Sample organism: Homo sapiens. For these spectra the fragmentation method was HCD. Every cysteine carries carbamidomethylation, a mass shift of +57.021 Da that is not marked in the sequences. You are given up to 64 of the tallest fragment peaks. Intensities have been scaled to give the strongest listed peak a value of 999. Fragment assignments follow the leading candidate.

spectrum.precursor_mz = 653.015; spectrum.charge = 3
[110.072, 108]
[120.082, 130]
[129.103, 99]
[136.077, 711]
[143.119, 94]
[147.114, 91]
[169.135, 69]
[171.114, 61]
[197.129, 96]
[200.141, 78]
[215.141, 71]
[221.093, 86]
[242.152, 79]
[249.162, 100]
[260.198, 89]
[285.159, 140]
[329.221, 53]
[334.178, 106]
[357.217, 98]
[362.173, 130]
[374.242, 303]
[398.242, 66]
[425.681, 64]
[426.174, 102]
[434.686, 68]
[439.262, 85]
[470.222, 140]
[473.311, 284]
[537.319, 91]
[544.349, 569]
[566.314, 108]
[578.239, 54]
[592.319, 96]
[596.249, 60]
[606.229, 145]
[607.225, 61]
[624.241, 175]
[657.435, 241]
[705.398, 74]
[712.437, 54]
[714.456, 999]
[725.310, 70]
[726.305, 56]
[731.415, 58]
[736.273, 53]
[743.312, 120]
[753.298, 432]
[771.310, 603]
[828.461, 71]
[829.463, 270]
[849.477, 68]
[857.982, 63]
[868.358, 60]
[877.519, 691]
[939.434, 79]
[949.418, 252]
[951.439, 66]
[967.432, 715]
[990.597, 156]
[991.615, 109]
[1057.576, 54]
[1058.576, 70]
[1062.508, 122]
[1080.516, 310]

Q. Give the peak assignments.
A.
m/z 147.11: y1 +K
m/z 260.20: y2 +I
m/z 374.24: y3 +N
m/z 473.31: y4 +V
m/z 544.35: y5 +A
m/z 657.44: y6 +I
m/z 329.22: y6++
m/z 714.46: y7 +G
m/z 877.52: y8 +Y
m/z 439.26: y8++
m/z 990.60: y9 +I
m/z 624.24: b5
m/z 771.31: b6 +F
m/z 868.36: b7 +P
m/z 434.69: b7++
m/z 967.43: b8 +V
m/z 1080.52: b9 +I
m/z 129.10: y1-H2O
m/z 357.22: y3-NH3
m/z 606.23: b5-H2O
m/z 753.30: b6-H2O
m/z 425.68: b7-H2O++
m/z 426.17: b7-NH3++
m/z 949.42: b8-H2O
m/z 1062.51: b9-H2O
m/z 596.25: a5
m/z 743.31: a6
m/z 939.43: a8
m/z 143.12: internal GI-CO
m/z 169.14: internal PV-CO
m/z 171.11: internal GI
m/z 197.13: internal PV
m/z 221.09: internal YG
m/z 242.15: internal GIA
m/z 285.16: internal AVN
m/z 334.18: internal IYG
m/z 398.24: internal IAVN
m/z 110.07: H immonium
m/z 120.08: F immonium
m/z 136.08: Y immonium

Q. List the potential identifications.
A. ENENHFPVIYGIAVNIK, 99%

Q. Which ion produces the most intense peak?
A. m/z 714.456 is due to y7, that is, the last 7 residues (GIAVNIK), charge 1+.

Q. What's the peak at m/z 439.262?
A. m/z 439.262 represents y8++, namely the last 8 residues (YGIAVNIK), charge 2+.

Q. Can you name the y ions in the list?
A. y1, y2, y3, y4, y5, y6, y7, y8 and y9.